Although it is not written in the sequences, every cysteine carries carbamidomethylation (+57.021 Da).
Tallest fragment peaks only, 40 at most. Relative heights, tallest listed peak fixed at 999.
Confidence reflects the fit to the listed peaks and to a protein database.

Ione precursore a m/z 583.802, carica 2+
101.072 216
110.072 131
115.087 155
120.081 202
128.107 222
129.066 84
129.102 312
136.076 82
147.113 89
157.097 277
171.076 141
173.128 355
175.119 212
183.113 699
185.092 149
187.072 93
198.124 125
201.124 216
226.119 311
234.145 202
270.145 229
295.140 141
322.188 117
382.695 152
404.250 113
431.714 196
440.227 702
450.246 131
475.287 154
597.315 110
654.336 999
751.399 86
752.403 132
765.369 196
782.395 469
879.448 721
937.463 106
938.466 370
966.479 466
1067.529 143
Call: VTSPQGFQFR (0.99)
Modifications: none; Chemical formula: C53H79N15O15; Bond coverage: 9 of 9; Precursor neutral mass: 1165.589 Da; Order not fixed by the main ion series: none
Peak labels: imm. Q (101.072) | imm. F (120.081) | int(SP-CO) (157.097) | a2 (173.128) | y1 (175.119) | b2-H2O (183.113) | int(SP) (185.092) | int(PQ-CO) (198.124) | b2 (201.124) | int(PQ) (226.119) | b3-H2O (270.145) | y2 (322.188) | y7-NH3 2+ (431.714) | y7 2+ (440.227) | y3 (450.246) | y4 (597.315) | y5 (654.336) | y6-NH3 (765.369) | y6 (782.395) | y7 (879.448) | y8 (966.479) | y9 (1067.529)

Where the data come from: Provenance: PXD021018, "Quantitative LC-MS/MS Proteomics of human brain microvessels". The biological material was derived from Homo sapiens. Experimental condition: material: brain microvessels; extract: tryptic peptides (FASP). Cleaved with trypsin. Acquisition: HCD on Q Exactive HF.